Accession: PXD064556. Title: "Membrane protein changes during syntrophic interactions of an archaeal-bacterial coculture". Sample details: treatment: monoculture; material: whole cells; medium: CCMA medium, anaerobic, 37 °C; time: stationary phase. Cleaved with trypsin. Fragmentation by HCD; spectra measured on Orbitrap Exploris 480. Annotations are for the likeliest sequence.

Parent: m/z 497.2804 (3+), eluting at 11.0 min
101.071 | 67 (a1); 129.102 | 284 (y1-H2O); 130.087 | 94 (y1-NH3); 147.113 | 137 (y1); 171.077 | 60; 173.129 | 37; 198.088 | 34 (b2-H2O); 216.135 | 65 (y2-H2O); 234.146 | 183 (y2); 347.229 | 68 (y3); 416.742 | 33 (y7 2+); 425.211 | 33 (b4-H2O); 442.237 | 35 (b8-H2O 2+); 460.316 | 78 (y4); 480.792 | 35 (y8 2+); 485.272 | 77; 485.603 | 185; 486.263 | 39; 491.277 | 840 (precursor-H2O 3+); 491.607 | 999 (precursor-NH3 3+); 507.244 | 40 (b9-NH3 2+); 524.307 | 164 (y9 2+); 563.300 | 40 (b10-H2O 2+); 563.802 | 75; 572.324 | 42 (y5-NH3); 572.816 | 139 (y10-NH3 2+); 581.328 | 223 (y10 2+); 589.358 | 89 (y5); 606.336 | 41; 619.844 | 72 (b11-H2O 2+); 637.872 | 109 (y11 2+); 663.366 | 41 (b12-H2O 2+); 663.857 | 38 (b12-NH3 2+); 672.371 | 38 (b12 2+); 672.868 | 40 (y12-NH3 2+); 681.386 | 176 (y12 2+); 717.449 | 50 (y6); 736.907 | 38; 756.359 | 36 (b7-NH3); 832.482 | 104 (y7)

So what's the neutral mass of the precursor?
The m/z less the proton mass (1.00728), all multiplied by 3, is 1488.819 Da.

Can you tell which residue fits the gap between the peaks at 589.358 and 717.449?
Peak-to-peak difference 128.091; matches lysine (K), residue mass 128.095.

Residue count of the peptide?
The peptide is 13 residues long.

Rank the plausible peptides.
QSLNSKDKELLSK, 0.99

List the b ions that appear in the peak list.
b12.

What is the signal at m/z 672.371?
That's b12 2+ at m/z 672.371, in other words the first 12 residues (QSLNSKDKELLS), charge 2+.

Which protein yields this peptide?
Tungsten containing formylmethanofruran dehydrogenase subunit C-related protein (MMP0070, Q6M147, Methanococcus maripaludis), residues 290 to 302.